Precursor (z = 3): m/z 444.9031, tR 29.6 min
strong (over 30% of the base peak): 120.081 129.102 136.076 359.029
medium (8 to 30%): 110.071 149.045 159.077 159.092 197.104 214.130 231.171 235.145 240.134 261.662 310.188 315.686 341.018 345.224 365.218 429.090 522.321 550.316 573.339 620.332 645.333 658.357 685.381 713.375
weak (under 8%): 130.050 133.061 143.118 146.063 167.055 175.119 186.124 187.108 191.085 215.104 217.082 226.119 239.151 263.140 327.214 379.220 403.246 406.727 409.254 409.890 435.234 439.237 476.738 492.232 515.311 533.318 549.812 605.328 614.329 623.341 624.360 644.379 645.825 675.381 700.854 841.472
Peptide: VRFFYKEKES (99%)
Chemical formula: C63H93N15O17
Theoretical neutral mass: 1331.6874 Da
Intensity explained: 22%
Bonds covered: 6 of 9
From protein: Ubiquitin carboxyl-terminal hydrolase 14 (USP14, P54578)
Protein positions: 329-338
Protein's organism: Homo sapiens
Order not fixed by the main ion series: V1-F3, E7-K8
Peak annotations: {"120.08": "b2-NH3++", "136.08": "immonium Y", "217.08": "y2-H2O+", "239.15": "b2-NH3+", "403.25": "b3+", "492.23": "y4+", "522.32": "a4+", "549.81": "b8++", "550.32": "b4+", "605.33": "b9-H2O++", "614.33": "b9++", "620.33": "y5+", "685.38": "a5+", "713.38": "b5+", "841.47": "b6+"}

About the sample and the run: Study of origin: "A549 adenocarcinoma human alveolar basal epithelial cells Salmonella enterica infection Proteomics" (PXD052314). The study covers Escherichia coli and Homo sapiens. The sample: strain: A549; material: cells. The peptides under study were measured in the absence of a protease digestion step. Instrument = Orbitrap Exploris 480; fragmentation = HCD.